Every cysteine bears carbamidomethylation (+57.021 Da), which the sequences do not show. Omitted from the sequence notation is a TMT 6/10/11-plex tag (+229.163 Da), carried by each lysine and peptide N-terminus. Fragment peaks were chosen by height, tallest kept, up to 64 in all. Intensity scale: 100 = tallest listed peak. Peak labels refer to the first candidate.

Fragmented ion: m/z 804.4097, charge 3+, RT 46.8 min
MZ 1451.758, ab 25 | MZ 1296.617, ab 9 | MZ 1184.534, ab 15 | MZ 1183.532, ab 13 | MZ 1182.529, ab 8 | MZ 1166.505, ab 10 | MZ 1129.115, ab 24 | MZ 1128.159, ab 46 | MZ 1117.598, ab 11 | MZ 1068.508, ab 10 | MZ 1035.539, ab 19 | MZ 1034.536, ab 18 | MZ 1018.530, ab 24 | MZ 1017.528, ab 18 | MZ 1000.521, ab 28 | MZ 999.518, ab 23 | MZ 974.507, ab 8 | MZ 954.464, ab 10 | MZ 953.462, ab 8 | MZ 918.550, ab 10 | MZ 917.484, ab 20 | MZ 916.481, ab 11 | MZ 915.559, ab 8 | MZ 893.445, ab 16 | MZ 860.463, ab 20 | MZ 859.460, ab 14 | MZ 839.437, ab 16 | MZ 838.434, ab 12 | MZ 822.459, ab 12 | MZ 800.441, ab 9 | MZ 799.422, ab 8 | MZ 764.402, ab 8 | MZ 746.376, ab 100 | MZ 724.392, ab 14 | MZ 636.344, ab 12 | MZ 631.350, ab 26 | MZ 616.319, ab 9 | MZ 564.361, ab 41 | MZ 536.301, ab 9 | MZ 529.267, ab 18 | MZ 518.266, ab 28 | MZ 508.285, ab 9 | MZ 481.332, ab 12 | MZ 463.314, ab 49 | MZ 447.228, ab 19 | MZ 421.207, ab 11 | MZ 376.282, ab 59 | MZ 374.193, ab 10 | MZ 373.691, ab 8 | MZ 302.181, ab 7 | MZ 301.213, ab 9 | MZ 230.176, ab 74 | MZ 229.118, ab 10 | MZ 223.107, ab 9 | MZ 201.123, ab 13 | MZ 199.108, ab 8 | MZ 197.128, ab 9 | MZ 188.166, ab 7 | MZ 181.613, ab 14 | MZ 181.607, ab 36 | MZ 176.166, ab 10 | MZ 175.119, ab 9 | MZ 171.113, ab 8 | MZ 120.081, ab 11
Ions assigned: 376.282 (y1); 447.228 (b2); 463.314 (y2); 518.266 (b3); 564.361 (y3); 631.350 (b4); 724.392 (y4); 746.376 (b5); 838.434 (y5); 859.460 (b6); 916.481 (b7); 953.462 (y6); 999.518 (b8-H2O); 1000.521 (b8-H2O isotope); 1017.528 (b8); 1182.529 (y8)
Possible identities:
- GCAIDIGTVIDNDNCTSK, almost certain
Molecular formula: C93[13C]8H169N25[15N]2O36S2 | Calculated monoisotopic mass: 2410.1874 Da | Share of listed intensity explained: 40% | Backbone bonds with an ion: 14 of 17 | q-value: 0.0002 | Source protein: UPF0381 protein YiiS (yiiS, P32162) | Organism: Escherichia coli | Precursor neutral mass: 2410.207 Da | Stretches of unproven order: G1-C2, V9-I10, D11-N12

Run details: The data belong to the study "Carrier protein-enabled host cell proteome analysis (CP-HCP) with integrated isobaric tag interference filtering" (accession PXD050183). Species sampled: Escherichia coli. Sample details: strain: DH5-alpha; material: cell lysate digest; medium: LB broth. Cleaved with trypsin. Acquired on Orbitrap Fusion with HCD.